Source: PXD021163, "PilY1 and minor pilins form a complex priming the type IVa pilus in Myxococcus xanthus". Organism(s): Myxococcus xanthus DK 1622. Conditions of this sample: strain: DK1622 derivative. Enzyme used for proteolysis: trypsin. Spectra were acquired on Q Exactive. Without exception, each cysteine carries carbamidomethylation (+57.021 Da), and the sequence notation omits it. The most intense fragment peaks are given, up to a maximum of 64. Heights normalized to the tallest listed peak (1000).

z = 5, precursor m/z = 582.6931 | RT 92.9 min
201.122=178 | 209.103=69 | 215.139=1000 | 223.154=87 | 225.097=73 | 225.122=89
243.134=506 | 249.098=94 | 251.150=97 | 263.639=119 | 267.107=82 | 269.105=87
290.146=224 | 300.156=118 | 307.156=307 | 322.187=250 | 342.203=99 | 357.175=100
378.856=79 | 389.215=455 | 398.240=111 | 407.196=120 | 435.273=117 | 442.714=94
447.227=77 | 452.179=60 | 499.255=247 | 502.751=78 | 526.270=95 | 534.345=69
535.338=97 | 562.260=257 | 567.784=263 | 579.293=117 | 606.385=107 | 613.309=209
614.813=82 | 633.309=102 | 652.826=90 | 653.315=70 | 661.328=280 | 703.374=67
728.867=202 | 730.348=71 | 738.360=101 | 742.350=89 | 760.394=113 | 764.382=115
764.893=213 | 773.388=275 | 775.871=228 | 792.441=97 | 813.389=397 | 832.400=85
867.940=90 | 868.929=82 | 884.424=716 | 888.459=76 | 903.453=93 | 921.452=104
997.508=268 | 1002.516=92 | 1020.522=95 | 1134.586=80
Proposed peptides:
  ELVEHLMSVHAIDAVMHLAAESHVDR 0.80
  ELVEHLM(ox)AVHAIDAVMHLAAESHVDR 0.20
Another sequence also explains some of the peaks.
Observed mass: 2908.429 Da
Annotation (top candidate): [(209.103, "int HA"), (215.139, "a2"), (223.154, "int HL-28"), (225.097, "int SH"), (225.122, "b2-18"), (243.134, "b2"), (249.098, "int EH-18"), (251.150, "int HL"), (263.639, "y4^2"), (267.107, "int EH"), (269.105, "int MH"), (290.146, "y2"), (300.156, "int AID"), (307.156, "y5^2"), (322.187, "int HAI"), (342.203, "b3"), (378.856, "y10^3"), (389.215, "y3"), (407.196, "y7^2"), (442.714, "y8^2"), (499.255, "y9^2"), (526.270, "y4"), (567.784, "y10^2"), (579.293, "precursor-17^5"), (613.309, "y5"), (614.813, "b11-18^2"), (633.309, "y11^2"), (703.374, "b6-18"), (728.867, "b13-18^2"), (730.348, "y20^3"), (742.350, "y6"), (764.382, "b14-18^2"), (773.388, "b14^2"), (775.871, "y14^2"), (813.389, "y7"), (832.400, "y15^2"), (867.940, "y16^2"), (884.424, "y8"), (888.459, "b16^2"), (921.452, "b8-18"), (997.508, "y9"), (1020.522, "b9-18"), (1134.586, "y10")]